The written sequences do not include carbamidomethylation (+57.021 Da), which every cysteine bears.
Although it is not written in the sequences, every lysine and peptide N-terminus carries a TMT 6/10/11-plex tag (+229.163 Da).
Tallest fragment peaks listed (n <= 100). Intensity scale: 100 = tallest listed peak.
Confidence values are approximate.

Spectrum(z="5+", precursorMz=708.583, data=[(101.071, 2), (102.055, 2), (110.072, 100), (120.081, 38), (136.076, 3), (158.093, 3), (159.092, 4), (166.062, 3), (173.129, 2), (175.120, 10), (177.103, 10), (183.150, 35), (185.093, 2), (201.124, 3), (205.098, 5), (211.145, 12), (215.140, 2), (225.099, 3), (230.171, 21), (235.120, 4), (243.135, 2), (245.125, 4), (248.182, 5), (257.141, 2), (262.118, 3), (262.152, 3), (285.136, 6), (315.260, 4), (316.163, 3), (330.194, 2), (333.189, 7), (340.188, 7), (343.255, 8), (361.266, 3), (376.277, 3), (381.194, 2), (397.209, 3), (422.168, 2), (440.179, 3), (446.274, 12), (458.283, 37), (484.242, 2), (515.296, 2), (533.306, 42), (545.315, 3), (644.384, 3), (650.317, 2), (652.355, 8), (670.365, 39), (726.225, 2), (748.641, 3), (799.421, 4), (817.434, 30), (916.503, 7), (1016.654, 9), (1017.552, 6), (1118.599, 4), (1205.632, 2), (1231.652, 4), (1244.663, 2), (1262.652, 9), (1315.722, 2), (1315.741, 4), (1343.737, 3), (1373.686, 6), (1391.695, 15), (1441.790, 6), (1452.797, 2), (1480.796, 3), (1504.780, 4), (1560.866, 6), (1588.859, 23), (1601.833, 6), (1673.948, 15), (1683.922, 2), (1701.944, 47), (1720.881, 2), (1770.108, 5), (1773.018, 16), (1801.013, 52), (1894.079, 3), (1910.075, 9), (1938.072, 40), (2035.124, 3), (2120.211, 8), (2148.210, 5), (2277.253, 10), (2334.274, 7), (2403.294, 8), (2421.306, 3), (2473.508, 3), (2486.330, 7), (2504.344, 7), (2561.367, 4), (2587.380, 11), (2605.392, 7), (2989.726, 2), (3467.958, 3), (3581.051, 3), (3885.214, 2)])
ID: LN(+0.98)SVQSSERPLFLVHPIEGSTTVFHSLASR
Chance of being right: 0.99
Mods: deamidation on N2; Formula: C155[13C]4H253N42[15N]O48; Calculated monoisotopic mass: 3537.8783 Da; Matched intensity: 86%; From protein: Fatty acid synthase (FASN, P49327); Precursor neutral mass: 3537.879 Da
Fragment matches: {"imm. H": 110.072, "b14": 1801.013, "b13": 1701.944, "y5": 533.306, "b15": 1938.072, "y6": 670.365, "imm. F": 120.081, "b2": 458.283, "internal PL-CO": 183.150, "y7": 817.434, "b12": 1588.859, "tag ion": 230.171, "a14": 1773.018, "a13": 1673.948, "y13": 1391.695, "internal PL": 211.145, "y4": 446.274, "b18": 2277.253, "y1": 175.120, "a15": 1910.075, "y12": 1262.652, "a17": 2120.211, "b1": 343.255, "y6-H2O": 652.355, "b20-H2O": 2403.294, "b22-H2O": 2605.392, "y3": 333.189, "internal PIE": 340.188, "b19": 2334.274, "b21-H2O": 2504.344, "y8": 916.503, "y15": 1601.833, "a12": 1560.866, "b11": 1441.790, "y13-H2O": 1373.686, "internal FH": 285.136, "y9": 1017.552, "b17": 2148.210, "b9": 1231.652, "y7-H2O": 799.421, "y14": 1504.780, "internal HP": 235.120, "y10": 1118.599, "a1": 315.260, "y2-NH3": 245.125, "b3": 545.315, "b20": 2421.306, "internal HS": 225.099, "y1-NH3": 158.093, "y3-NH3": 316.163, "b4": 644.384, "internal TV": 201.124, "y2": 262.152, "internal PIEG": 397.209, "b16": 2035.124, "internal FH-CO": 257.141, "y5-H2O": 515.296, "imm. E": 102.055, "internal TV-CO": 173.129, "y11": 1205.632, "internal IE-CO": 215.140, "y16-H2O": 1720.881, "internal IE": 243.135, "b13-H2O": 1683.922, "internal PIEGS": 484.242, "imm. Q": 101.071}

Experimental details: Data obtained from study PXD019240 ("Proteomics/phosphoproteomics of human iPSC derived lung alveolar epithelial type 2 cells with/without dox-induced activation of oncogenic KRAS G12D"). The sample was obtained from Homo sapiens. Experimental condition: strain: iPSC line with NKX2-1 GFP and SFTPC tdTomato reporters; material: iPSC-derived alveolar epithelial type 2 cells; genotype: doxycycline-inducible KRAS G12D in AAVS1; extract: whole proteome; tmt mix: doxycycline vs vehicle. Enzyme used for proteolysis: trypsin. Instrument: Q Exactive HF-X. Peaks come from MaxQuant's processed lists, in which most multiply charged fragments are given as 1+.